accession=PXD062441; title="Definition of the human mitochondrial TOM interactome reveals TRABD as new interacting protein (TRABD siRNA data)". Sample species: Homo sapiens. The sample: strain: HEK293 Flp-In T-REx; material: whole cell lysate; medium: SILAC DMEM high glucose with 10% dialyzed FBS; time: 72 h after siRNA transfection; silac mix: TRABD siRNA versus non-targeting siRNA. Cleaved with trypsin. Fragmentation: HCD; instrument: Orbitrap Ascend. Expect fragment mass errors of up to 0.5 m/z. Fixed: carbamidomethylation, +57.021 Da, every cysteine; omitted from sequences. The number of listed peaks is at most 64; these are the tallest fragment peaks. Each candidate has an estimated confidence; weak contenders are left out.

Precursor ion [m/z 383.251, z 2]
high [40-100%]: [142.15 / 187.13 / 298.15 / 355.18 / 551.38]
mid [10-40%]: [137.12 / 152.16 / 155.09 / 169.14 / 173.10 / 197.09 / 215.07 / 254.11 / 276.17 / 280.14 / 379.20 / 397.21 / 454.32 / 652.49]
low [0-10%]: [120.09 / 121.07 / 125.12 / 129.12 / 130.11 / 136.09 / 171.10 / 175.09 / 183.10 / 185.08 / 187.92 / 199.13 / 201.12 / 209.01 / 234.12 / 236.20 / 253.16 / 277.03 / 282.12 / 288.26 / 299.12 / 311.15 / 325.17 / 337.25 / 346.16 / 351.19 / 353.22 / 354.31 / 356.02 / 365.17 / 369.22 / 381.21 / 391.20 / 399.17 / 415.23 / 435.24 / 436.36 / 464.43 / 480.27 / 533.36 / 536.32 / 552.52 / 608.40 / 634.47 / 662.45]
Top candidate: ITPVTVK(+8) (confidence 99%)
Share of listed intensity explained: 56%
Bonds covered: 6 of 6
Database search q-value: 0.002
Source protein: Nucleolar and coiled-body phosphoprotein 1 (NOLC1, Q14978)
Precursor neutral mass: 764.487 Da
Assignments: y1-H2O 137.12, y1 155.09, a2 187.13, b2-H2O 197.09, b2 215.07, y2-H2O 236.20, y2 254.11, y5²⁺ 276.17, y3-H2O 337.25, y3 355.18, y3+i 356.02, y4-H2O 436.36, y4 454.32, y5-H2O 533.36, y5 551.38, y5+i 552.52, y6-H2O 634.47, y6 652.49